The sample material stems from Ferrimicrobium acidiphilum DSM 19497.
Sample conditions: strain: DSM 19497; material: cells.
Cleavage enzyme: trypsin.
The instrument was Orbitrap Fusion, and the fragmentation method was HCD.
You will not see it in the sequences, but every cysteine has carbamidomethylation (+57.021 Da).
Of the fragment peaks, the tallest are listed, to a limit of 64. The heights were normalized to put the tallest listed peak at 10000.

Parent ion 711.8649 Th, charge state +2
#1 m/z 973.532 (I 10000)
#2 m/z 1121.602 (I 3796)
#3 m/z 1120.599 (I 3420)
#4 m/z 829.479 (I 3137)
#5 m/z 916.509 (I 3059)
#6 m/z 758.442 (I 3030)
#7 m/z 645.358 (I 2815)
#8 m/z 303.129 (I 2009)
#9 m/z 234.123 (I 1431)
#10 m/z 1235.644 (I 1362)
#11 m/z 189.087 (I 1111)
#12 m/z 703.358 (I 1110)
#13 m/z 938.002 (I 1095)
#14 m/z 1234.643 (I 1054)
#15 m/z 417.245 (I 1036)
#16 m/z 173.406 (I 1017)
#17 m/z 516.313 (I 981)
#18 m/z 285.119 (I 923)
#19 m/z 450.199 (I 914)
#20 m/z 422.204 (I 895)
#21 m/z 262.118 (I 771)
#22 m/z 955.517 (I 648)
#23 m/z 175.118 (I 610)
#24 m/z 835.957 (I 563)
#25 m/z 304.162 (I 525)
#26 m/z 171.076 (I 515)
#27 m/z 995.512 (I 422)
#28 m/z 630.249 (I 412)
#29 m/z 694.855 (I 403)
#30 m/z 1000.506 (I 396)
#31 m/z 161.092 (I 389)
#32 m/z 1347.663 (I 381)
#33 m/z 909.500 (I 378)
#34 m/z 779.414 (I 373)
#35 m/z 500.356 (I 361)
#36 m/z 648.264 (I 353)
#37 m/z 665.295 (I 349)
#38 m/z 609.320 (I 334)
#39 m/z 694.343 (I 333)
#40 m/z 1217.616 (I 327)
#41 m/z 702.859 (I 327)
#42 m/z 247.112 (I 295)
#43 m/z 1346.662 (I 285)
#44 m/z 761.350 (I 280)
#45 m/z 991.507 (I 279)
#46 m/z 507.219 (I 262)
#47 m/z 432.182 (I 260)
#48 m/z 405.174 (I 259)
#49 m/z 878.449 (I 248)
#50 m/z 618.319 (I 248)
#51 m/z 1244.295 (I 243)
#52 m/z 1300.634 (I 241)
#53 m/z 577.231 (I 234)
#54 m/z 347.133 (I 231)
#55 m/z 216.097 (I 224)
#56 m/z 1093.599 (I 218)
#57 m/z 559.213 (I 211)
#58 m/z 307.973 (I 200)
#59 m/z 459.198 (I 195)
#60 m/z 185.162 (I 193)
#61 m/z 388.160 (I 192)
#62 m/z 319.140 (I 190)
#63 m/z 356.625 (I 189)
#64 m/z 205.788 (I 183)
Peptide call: STNFGSAIEVIER
How sure: 99%
Elemental formula: C61H99N17O22; Mass error: +0.1 ppm; Cleavages seen: 11 of 12; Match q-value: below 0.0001; From protein: 1-(5-phosphoribosyl)-5-[(5-phosphoribosylamino)methylideneamino] imidazole-4-carboxamide isomerase (priA2, A0A0D8FS38); Residues: 25-37; Taxon: Ferrimicrobium acidiphilum; Precursor neutral mass: 1421.715 Da
Marked peaks: 161.092 (a2+), 171.076 (b2-H2O+), 175.118 (y1+), 189.087 (b2+), 216.097 (TN internal), 234.123 (NF-CO internal), 262.118 (NF internal), 285.119 (b3-H2O+), 303.129 (b3+), 304.162 (y2+), 319.140 (NFG internal), 417.245 (y3+), 422.204 (a4+), 450.199 (b4+), 507.219 (b5+), 516.313 (y4+), 577.231 (b6-NH3+), 645.358 (y5+), 648.264 (b7-NH3+), 665.295 (b7+), 702.859 (p-H2O++), 703.358 (p-NH3++), 758.442 (y6+), 761.350 (b8-NH3+), 829.479 (y7+), 916.509 (y8+), 955.517 (y9-H2O+), 973.532 (y9+), 1120.599 (y10+), 1121.602 (y10+ isotope), 1217.616 (y11-NH3+), 1234.643 (y11+), 1235.644 (y11+ isotope)